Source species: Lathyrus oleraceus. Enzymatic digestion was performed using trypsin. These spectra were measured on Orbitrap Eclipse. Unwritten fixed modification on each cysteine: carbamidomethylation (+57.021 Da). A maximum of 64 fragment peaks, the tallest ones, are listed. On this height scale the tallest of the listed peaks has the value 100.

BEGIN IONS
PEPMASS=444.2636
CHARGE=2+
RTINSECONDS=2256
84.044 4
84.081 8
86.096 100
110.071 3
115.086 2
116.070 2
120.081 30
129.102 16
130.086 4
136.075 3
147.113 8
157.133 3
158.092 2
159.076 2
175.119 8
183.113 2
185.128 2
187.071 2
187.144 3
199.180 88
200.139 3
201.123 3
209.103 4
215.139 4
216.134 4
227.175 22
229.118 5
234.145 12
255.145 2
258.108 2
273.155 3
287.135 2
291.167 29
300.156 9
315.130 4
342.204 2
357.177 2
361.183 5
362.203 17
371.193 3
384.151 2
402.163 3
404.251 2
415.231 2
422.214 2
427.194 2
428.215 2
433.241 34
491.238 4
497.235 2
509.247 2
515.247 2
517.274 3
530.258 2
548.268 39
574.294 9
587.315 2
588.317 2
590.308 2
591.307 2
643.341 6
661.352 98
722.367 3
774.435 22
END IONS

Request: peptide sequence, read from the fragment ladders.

From precursor m/z 444.2636 and charge 2+, the neutral mass comes to 886.513 Da.

y ions, from the C-terminus, starting at water plus a proton (19.018):
y1 147.113: +128.095 = K
y2 234.145: +87.032 = S
y3 291.167: +57.022 = G
y4 362.203: +71.036 = A
y5 433.241: +71.038 = A
y6 548.268: +115.027 = D
y7 661.352: +113.084 = L/I
y8 774.435: +113.083 = L/I
How far from the last y ion to MH+? 113.08 = L/I

For the matched peptide, LLLDAAGSK, the calculated mass is 886.512 Da. The steps do not tell L from I, so the letters chosen there are not shown by the ladders.

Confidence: 0.99
Assignments: immonium L/I 86.096, y7 661.352, a2 199.180, y6 548.268, y5 433.241, y3 291.167, b2 227.175, y8 774.435, y4 362.203, y1-H2O 129.102, y2 234.145, int LDA 300.156, y1 147.113, immonium K-NH3 84.081, y7-H2O 643.341, int LD 229.118, y1-NH3 130.086, int DAAG 315.130, y2-H2O 216.134, int LDAA 371.193, int LD-CO 201.123, y3-H2O 273.155, y6-H2O 530.258, int DA 187.071, int DAA 258.108, int AAGS 287.135, int DA-CO 159.076, int LLD 342.204, y5-H2O 415.231